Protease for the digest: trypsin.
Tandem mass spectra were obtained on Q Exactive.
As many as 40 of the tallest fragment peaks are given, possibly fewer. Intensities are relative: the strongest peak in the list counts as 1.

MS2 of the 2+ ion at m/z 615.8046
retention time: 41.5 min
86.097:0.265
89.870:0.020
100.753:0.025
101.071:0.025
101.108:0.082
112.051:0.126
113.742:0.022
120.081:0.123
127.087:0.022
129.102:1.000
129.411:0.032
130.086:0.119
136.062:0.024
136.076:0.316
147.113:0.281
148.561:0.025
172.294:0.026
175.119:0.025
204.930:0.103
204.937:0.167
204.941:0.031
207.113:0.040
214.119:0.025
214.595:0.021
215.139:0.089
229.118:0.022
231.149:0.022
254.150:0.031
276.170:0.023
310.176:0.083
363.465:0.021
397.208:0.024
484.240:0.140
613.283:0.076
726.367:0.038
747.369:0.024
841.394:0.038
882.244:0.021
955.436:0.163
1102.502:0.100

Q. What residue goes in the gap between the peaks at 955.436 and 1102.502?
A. The gap comes to 147.066. The residue that fits is phenylalanine (F), residue mass 147.068.

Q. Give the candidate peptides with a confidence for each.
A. KFNDLESSYK, probability 0.99

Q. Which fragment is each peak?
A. y1 = 147.113; y2 = 310.176; y3 = 397.208; y4 = 484.240; y5 = 613.283; y6 = 726.367; y7 = 841.394; y8 = 955.436; y9 = 1102.502; b2 = 276.170; b6 = 747.369; y1-H2O = 129.102; y1-NH3 = 130.086; a1 = 101.108; int(DL) = 229.118; L/I immonium = 86.097; F immonium = 120.081; Y immonium = 136.076

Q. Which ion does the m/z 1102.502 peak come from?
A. The ion y9 gives the peak at m/z 1102.502; it corresponds to the last 9 residues (FNDLESSYK), charge 1+.

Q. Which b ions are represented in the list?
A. b2 and b6.

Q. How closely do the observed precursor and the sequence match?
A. Calculation gives m/z 615.8037, hence an error of +1.5 ppm.